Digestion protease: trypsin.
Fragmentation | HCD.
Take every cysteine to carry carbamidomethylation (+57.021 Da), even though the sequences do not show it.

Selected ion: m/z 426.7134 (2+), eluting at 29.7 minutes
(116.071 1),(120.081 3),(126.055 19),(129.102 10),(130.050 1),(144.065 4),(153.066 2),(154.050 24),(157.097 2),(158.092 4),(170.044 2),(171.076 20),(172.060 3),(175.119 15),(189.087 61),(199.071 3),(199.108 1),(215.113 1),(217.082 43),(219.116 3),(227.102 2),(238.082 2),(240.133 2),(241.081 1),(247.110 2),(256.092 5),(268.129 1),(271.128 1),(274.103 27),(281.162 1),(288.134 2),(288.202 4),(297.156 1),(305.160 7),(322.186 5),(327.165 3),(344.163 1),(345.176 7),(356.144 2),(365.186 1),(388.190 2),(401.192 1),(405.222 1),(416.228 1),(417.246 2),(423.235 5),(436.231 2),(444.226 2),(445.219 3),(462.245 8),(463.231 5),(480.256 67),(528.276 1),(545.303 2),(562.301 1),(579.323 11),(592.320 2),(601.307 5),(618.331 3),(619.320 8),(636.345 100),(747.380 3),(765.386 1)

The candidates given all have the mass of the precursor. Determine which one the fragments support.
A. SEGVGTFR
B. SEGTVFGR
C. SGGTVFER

Candidate A, SEGVGTFR.

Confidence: 0.99
Explained peaks: y1 at 175.119; y2 at 322.186; y3 at 423.235; y4 at 480.256; y5 at 579.323; y6 at 636.345; y7 at 765.386; b2 at 217.082; b3 at 274.103; y1-17 at 158.092; y2-17 at 305.160; y3-18 at 405.222; y4-18 at 462.245; y4-17 at 463.231; y5-17 at 562.301; y5-18^2 at 281.162; y6-18 at 618.331; y6-17 at 619.320; y7-18 at 747.380; b2-18 at 199.071; b3-18 at 256.092; a2 at 189.087; int. GV-28 at 129.102; int. GV at 157.097; immonium F at 120.081